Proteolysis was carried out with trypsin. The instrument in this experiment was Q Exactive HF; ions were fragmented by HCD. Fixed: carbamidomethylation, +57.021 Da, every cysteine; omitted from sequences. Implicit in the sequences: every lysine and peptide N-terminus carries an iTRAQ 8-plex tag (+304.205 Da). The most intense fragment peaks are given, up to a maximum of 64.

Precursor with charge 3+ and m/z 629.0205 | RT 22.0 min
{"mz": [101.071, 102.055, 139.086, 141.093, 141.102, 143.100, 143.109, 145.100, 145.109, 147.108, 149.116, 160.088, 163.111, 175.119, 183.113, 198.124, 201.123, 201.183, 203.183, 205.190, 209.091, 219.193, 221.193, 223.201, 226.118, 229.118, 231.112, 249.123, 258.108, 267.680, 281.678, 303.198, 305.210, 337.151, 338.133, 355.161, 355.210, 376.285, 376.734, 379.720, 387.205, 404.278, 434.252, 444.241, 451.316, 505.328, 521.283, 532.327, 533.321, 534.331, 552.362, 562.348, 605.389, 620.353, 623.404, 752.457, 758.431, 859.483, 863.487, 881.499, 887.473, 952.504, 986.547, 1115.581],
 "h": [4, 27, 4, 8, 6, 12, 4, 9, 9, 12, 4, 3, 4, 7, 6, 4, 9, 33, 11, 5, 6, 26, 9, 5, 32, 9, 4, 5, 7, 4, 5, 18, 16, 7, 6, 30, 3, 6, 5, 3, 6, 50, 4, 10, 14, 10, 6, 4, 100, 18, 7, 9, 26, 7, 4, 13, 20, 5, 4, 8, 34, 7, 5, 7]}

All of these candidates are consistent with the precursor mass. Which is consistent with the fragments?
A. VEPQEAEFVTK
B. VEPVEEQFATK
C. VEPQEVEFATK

VEPQEVEFATK, listed as C. Looking at matched b and y ions, we get 6 for A, 6 for B and 9 for C.

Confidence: 0.99
Ion assignments:
* 101.071 = immonium Q
* 102.055 = immonium E
* 198.124 = int. PQ-28
* 201.123 = int. EV-28
* 226.118 = int. PQ
* 229.118 = int. EV
* 258.108 = int. QE
* 267.680 = y2-18^2
* 303.198 = y3-18^2
* 305.210 = whole tag
* 337.151 = int. EPQ-18
* 355.161 = int. EPQ
* 376.285 = a1
* 376.734 = y4-18^2
* 404.278 = b1
* 451.316 = y1
* 505.328 = a2
* 533.321 = b2
* 552.362 = y2
* 605.389 = y3-18
* 623.404 = y3
* 752.457 = y4-18
* 758.431 = b4
* 859.483 = a5
* 881.499 = y5-18
* 887.473 = b5
* 986.547 = b6
* 1115.581 = b7